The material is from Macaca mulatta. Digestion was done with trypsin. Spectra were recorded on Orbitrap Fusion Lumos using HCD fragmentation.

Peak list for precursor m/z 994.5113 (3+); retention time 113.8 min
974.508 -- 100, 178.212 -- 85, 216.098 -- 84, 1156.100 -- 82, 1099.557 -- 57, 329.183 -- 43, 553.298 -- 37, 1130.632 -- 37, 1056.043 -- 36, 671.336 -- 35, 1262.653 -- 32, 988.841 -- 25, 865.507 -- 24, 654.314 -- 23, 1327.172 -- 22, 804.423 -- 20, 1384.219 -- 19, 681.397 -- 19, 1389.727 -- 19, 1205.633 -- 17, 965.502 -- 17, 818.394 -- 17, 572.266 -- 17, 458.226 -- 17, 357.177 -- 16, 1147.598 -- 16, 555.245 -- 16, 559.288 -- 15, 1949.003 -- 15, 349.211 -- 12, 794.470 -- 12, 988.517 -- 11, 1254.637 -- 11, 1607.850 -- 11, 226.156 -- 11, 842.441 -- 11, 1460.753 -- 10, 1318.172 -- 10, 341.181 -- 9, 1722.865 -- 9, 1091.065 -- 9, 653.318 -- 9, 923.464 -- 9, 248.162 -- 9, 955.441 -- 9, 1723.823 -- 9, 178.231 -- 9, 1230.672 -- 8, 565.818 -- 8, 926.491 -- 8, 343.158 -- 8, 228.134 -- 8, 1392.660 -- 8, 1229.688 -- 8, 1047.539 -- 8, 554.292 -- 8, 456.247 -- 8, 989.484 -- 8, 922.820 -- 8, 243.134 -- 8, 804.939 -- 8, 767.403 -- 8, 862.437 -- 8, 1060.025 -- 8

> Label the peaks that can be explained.
y2 = 248.162 | y3 = 349.211 | y5 = 553.298 | y6 = 681.397 | y7 = 794.470 | y8 = 865.507 | y10 = 1130.632 | y10²⁺ = 565.818 | y11 = 1229.688 | y12 = 1389.727 | y13 = 1460.753 | y14 = 1607.850 | y14²⁺ = 804.423 | y15 = 1722.865 | y17²⁺ = 974.508 | y18²⁺ = 1056.043 | y19²⁺ = 1099.557 | y20²⁺ = 1156.100 | y21²⁺ = 1205.633 | y22²⁺ = 1262.653 | y23²⁺ = 1327.172 | y24³⁺ = 922.820 | b2 = 216.098 | b3 = 329.183 | b4 = 458.226 | b5 = 572.266 | b6 = 671.336 | y17-H2O²⁺ = 965.502 | y18-NH3²⁺ = 1047.539 | y20-NH3²⁺ = 1147.598 | y23-H2O²⁺ = 1318.172 | b5-NH3 = 555.245 | b6-H2O = 653.318 | b6-NH3 = 654.314 | b7-NH3 = 767.403 | precursor-H2O³⁺ = 988.517 | precursor-NH3³⁺ = 988.841 | internal-PK = 226.156 | internal-NL = 228.134 | internal-LE = 243.134 | internal-PKD = 341.181 | internal-ENV = 343.158 | internal-NLE = 357.177 | internal-LENV = 456.247 | internal-PKDFA = 559.288

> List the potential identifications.
TNLENVLSYPKDFAC(cam)VHQALKGFTTK [firm, 99%]